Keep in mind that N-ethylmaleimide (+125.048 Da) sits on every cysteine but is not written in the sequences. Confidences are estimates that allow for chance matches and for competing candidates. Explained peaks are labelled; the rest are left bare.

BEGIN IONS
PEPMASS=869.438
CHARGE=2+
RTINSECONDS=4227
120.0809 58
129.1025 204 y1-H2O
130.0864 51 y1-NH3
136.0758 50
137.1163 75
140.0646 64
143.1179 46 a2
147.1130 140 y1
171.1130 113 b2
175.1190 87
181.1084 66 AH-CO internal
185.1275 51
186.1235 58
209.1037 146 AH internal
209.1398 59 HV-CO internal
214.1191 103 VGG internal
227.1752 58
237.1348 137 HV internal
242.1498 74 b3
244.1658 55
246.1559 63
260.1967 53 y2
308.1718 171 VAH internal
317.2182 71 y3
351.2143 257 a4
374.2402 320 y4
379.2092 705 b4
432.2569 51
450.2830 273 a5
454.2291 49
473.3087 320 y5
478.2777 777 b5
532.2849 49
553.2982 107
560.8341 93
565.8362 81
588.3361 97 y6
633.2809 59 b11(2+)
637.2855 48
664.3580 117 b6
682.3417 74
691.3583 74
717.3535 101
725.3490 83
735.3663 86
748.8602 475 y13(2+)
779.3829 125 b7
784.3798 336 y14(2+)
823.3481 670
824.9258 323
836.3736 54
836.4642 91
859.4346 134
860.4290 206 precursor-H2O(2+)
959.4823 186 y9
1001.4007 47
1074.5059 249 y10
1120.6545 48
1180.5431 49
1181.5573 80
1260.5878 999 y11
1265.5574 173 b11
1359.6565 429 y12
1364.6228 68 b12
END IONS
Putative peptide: AVAHVWDNEQDVGGLK
Certainty: firm, 99%
Mods: none
Chemical formula: C76H116N22O25
Calculated monoisotopic mass: 1736.8482 Da
Matched intensity: 72%
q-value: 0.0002
Protein match: Ubiquitin carboxyl-terminal hydrolase MINDY-3 homolog (mindy3, Q9VWN5)
Location: 345-360
Residues the ladder does not order: A1-V2, N8-Q10

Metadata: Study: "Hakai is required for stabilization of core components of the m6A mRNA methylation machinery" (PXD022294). The sample derives from Drosophila melanogaster. Sample conditions: strain: S2R+; material: cells; silac mix: Hakai knockdown (heavy) vs lacZ control knockdown (light), forward. Enzymatic digestion was performed using trypsin. Fragmentation: HCD; instrument: Q Exactive Plus.